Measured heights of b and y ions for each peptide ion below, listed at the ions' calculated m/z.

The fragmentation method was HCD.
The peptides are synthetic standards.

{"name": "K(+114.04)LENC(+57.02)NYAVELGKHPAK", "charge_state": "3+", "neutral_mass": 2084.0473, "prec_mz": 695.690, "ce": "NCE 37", "mz_array": [147.113, 218.150, 315.203, 356.229, 375.735, 380.176, 437.198, 440.256, 452.262, 485.272, 518.729, 580.357, 599.315, 637.378, 750.462, 759.345, 800.899, 873.388, 879.505, 978.573, 1036.452, 1049.610, 1107.489, 1212.674, 1326.716], "intensity_array": [36, 24, 100, 26, 9, 5, 12, 3, 48, 32, 19, 8, 23, 57, 51, 32, 5, 63, 57, 49, 13, 32, 18, 10, 4], "assignment": ["y1", "y2", "y3", "b2", "y7^2", "b5^2", "b6^2", "y8^2", "y4", "b3", "b7^2", "y5", "b4", "y6", "y7", "b5", "y14^2", "b6", "y8", "y9", "b7", "y10", "b8", "y11", "y12"]}

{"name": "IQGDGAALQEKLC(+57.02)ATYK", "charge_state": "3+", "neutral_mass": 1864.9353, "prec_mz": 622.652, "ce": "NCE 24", "mz_array": [242.150, 627.332, 662.850, 726.879, 755.376, 784.393, 812.904, 876.933, 1140.572], "intensity_array": [16, 2, 5, 7, 1, 4, 100, 15, 1], "assignment": ["b2", "y10^2", "y11^2", "y13^2", "y6", "y14^2", "y15^2", "y16^2", "y9"]}

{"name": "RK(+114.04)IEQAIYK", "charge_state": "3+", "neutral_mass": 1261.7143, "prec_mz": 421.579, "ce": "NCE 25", "mz_array": [147.113, 256.669, 310.176, 321.190, 385.219, 399.246, 420.738, 423.260, 494.297, 512.330, 622.356, 641.373, 751.398, 769.432, 840.469, 953.553], "intensity_array": [45, 13, 72, 23, 20, 12, 10, 43, 100, 32, 63, 35, 43, 12, 16, 10], "assignment": ["y1", "b3^2", "y2", "b4^2", "b5^2", "b2", "b6^2", "y3", "y4", "b3", "y5", "b4", "y6", "b5", "b6", "b7"]}

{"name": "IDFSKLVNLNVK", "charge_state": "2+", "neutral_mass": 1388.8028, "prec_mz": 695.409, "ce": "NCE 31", "mz_array": [147.113, 229.118, 246.181, 360.224, 376.187, 463.219, 464.303, 473.308, 507.819, 581.353, 587.351, 591.314, 638.867, 686.420, 799.504, 917.509, 927.599, 1014.631, 1030.593, 1161.699, 1243.704, 1276.726], "intensity_array": [47, 42, 34, 69, 13, 8, 19, 73, 34, 90, 53, 7, 100, 94, 98, 24, 38, 66, 17, 31, 7, 18], "assignment": ["y1", "b2", "y2", "y3", "b3", "b4", "y8^2", "y4", "y9^2", "y10^2", "y5", "b5", "y11^2", "y6", "y7", "b8", "y8", "y9", "b9", "y10", "b11", "y11"]}

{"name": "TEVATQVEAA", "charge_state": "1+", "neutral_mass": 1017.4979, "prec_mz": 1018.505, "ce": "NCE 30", "mz_array": [161.092, 231.098, 290.135, 330.166, 389.203, 401.203, 502.251, 517.262, 630.309, 729.378, 858.420, 929.457], "intensity_array": [4, 88, 5, 100, 7, 75, 33, 5, 59, 53, 12, 7], "assignment": ["y2", "b2", "y3", "b3", "y4", "b4", "b5", "y5", "b6", "b7", "b8", "b9"]}

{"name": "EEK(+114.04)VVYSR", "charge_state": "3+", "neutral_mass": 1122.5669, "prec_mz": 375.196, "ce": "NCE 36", "mz_array": [175.119, 259.092, 262.151, 425.214, 501.230, 524.283, 623.351], "intensity_array": [56, 2, 35, 100, 9, 46, 13], "assignment": ["y1", "b2", "y2", "y3", "b3", "y4", "y5"]}

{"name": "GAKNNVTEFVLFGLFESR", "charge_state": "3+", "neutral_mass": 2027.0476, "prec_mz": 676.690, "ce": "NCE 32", "mz_array": [175.119, 262.151, 391.194, 407.706, 428.222, 481.241, 484.764, 485.247, 530.775, 538.262, 584.315, 587.317, 651.346, 685.363, 708.367, 814.405, 855.436, 961.474, 968.520, 1060.542, 1067.588, 1173.626, 1214.657, 1343.699, 1377.716], "intensity_array": [6, 19, 10, 6, 3, 10, 1, 3, 4, 34, 11, 2, 18, 3, 100, 19, 87, 25, 47, 19, 9, 8, 4, 1, 2], "assignment": ["y1", "y2", "y3", "b8^2", "y7^2", "b9^2", "y8^2", "b5", "b10^2", "y4", "b6", "b11^2", "y5", "b7", "y6", "b8", "y7", "b9", "y8", "b10", "y9", "b11", "y10", "y11", "b13"]}

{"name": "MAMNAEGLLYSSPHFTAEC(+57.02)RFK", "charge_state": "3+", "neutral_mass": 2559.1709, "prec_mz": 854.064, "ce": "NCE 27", "mz_array": [147.113, 203.085, 334.125, 448.168, 519.205, 598.287, 610.313, 646.814, 690.330, 733.846, 810.393, 815.378, 871.920, 911.440, 928.462, 956.972, 1021.494, 1057.012, 1058.509, 1114.034, 1179.554, 1181.533, 1215.073, 1292.620, 1379.652], "intensity_array": [6, 46, 9, 8, 13, 9, 6, 21, 7, 22, 8, 62, 60, 16, 17, 100, 88, 45, 11, 57, 28, 7, 13, 25, 11], "assignment": ["y1", "b2", "b3", "b4", "b5", "y9^2", "y4", "y10^2", "y11^2", "y12^2", "y6", "y13^2", "y14^2", "y7", "y15^2", "y16^2", "y17^2", "y18^2", "y8", "y19^2", "y20^2", "b11", "y21^2", "y10", "y11"]}

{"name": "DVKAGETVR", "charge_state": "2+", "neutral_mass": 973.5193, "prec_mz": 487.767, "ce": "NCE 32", "mz_array": [175.119, 215.103, 343.198, 375.235, 380.719, 414.235, 430.253, 504.278, 561.299, 632.336, 760.431], "intensity_array": [11, 4, 1, 5, 45, 6, 11, 4, 43, 100, 29], "assignment": ["y1", "b2", "b3", "y3", "y7^2", "b4", "y8^2", "y4", "y5", "y6", "y7"]}